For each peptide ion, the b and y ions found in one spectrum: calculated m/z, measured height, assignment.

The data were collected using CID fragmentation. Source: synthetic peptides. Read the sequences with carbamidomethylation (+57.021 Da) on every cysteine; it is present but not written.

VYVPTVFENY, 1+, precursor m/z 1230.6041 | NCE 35
362.207	1	b3
425.167	1	y3
459.260	1	b4
560.308	5	b5
572.235	4	y4
659.376	20	b6
671.304	8	y5
772.351	1	y6
806.445	9	b7
869.404	100	y7
935.487	13	b8
968.472	27	y8
1049.530	14	b9
1131.536	1	y9

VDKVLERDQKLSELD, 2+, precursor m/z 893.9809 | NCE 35
343.198	2	b3
442.266	4	b4
463.203	1	y4
474.238	1	y8^2
478.264	1	b8^2
542.293	3	b9^2
552.288	1	y9^2
555.350	4	b5
576.288	4	y5
606.341	4	b10^2
662.883	21	b11^2
673.352	2	y11^2
684.393	5	b6
704.383	6	y6
706.399	17	b12^2
722.886	4	y12^2
770.920	47	b13^2
786.933	72	y13^2
827.462	100	b14^2
832.441	10	y7
840.494	5	b7
844.447	6	y14^2
947.468	2	y8
955.521	34	b8
1083.579	8	b9
1103.569	8	y9
1211.674	20	b10
1232.612	5	y10
1324.758	10	b11
1345.696	5	y11
1411.790	1	b12
1444.764	1	y12

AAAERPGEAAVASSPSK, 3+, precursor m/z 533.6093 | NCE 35
166.102	1	y3^2
209.618	1	y4^2
214.119	1	b3
234.145	1	y2
250.135	1	b5^2
253.134	1	y5^2
288.653	1	y6^2
298.661	1	b6^2
327.172	1	b7^2
331.198	4	y3
338.187	10	y7^2
343.161	1	b4
373.706	3	y8^2
391.693	6	b8^2
409.224	1	y9^2
418.230	16	y4
427.212	23	b9^2
462.730	81	b10^2
473.746	1	y10^2
499.262	4	b5
502.256	1	y11^2
505.262	39	y5
512.265	100	b11^2
547.783	38	b12^2
550.783	3	y12^2
576.299	72	y6
591.299	16	b13^2
596.315	1	b6
628.833	4	y13^2
634.815	2	b14^2
653.337	1	b7
675.367	30	y7
683.341	1	b15^2
693.355	9	y14^2
726.857	2	b16^2
728.873	65	y15^2
746.404	6	y8
764.392	6	y16^2
782.379	5	b8
817.441	2	y9
853.416	6	b9
924.453	19	b10
946.484	1	y10
1003.505	1	y11
1023.522	1	b11
1094.559	1	b12
1100.558	1	y12
1181.591	1	b13
1268.623	1	b14

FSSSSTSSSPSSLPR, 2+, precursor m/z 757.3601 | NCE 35
235.108	2	b2
272.172	22	y2
322.140	1	b3
372.206	1	y7^2
385.256	7	y3
409.172	2	b4
459.238	1	y9^2
472.288	6	y4
496.204	3	b5
553.278	2	y11^2
559.320	4	y5
597.251	5	b6
640.310	12	y13^2
656.373	100	y6
684.284	8	b7
743.405	45	y7
771.316	2	b8
830.437	48	y8
858.348	8	b9
917.469	50	y9
955.400	1	b10
1018.516	35	y10
1042.432	1	b11
1105.548	17	y11
1129.464	3	b12
1192.580	8	y12
1242.548	13	b13
1279.612	5	y13
1339.601	1	b14
1366.645	2	y14

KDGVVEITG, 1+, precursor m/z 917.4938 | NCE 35
290.171	1	y3
301.151	1	b3
400.219	4	b4
419.214	1	y4
499.287	16	b5
518.282	1	y5
617.350	1	y6
628.330	27	b6
674.372	2	y7
741.414	100	b7
789.399	2	y8
842.462	62	b8

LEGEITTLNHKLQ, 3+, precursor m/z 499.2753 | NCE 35
147.076	1	y1
194.631	1	y3^2
243.134	45	b2
260.160	2	y2
263.161	1	y4^2
300.155	3	b3
320.182	1	y5^2
388.255	2	y3
429.198	4	b4
525.314	4	y4
542.282	1	b5
554.785	7	b10^2
598.835	6	y10^2
627.346	100	y11^2
639.357	5	y5
643.330	1	b6
675.375	5	b12^2
691.867	57	y12^2
744.377	1	b7
752.441	1	y6
853.489	1	y7
857.461	1	b8
954.537	1	y8
971.504	1	b9
1067.621	1	y9
1108.563	1	b10
1236.658	1	b11

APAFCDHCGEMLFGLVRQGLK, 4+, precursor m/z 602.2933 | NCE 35
169.097	1	b2
201.131	1	y5^3
223.142	1	y4^2
240.134	7	b3
260.197	1	y2
271.848	3	y7^3
290.855	1	y8^3
301.193	1	y5^2
317.218	2	y3
350.727	3	y6^2
377.573	1	y10^3
387.203	4	b4
400.163	7	b7^2
407.269	1	y7^2
421.253	1	y11^3
435.780	3	y8^2
445.277	3	y4
464.267	2	y12^3
480.179	6	b8^2
483.275	1	y13^3
508.689	3	b9^2
509.314	14	y9^2
536.618	22	y14^3
547.233	3	b5
565.856	5	y10^2
573.211	8	b10^2
582.304	17	y15^3
620.647	10	y16^3
631.376	14	y11^2
638.731	4	b11^2
654.632	1	b17^3
662.260	6	b6
695.273	3	b12^2
695.897	2	y12^2
697.318	4	b18^3
700.446	4	y6
716.326	11	b19^3
723.013	100	y18^3
746.692	5	y19^3
754.020	9	b20^3
797.318	98	b14^2
799.319	5	b7
804.423	32	y14^2
813.531	1	y7
853.860	7	b15^2
870.552	3	y8
872.953	5	y15^2
903.394	1	b16^2
930.466	7	y16^2
959.350	1	b8
981.445	1	b17^2
1016.371	1	b9
1017.620	2	y9
1045.474	1	b18^2
1073.985	5	b19^2
1119.534	1	y19^2
1130.527	1	b20^2
1130.704	1	y10
1145.414	1	b10
1276.454	1	b11
1389.538	1	b12
1390.787	1	y12
1447.809	1	y13

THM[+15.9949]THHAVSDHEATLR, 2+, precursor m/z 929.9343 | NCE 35
386.149	19	b3
460.288	19	y4
686.839	17	y12^2
726.389	100	y6
737.363	18	y13^2
761.315	34	b6
842.878	27	b15^2
1027.517	57	y9
1098.554	47	y10
1133.479	27	b10
1235.613	71	y11
1372.672	17	y12
1473.719	23	y13

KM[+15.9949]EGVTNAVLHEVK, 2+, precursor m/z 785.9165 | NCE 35
246.181	6	y2
276.138	4	b2
375.224	9	y3
398.240	3	y7^2
405.180	6	b3
424.203	1	b8^2
455.261	2	y8^2
462.202	3	b4
473.737	3	b9^2
505.785	3	y9^2
512.283	20	y4
530.279	1	b10^2
555.319	4	y10^2
561.270	8	b5
598.808	8	b11^2
625.367	28	y5
648.351	7	y12^2
662.318	6	b6
663.330	62	b12^2
712.864	53	b13^2
721.869	87	y13^2
724.435	19	y6
776.361	100	b7
795.472	6	y7
847.398	7	b8
909.515	15	y8
946.466	12	b9
1010.563	34	y9
1059.550	19	b10
1109.631	4	y10
1166.653	26	y11
1196.609	15	b11
1295.695	23	y12
1325.652	16	b12
1424.720	4	b13
1442.731	4	y13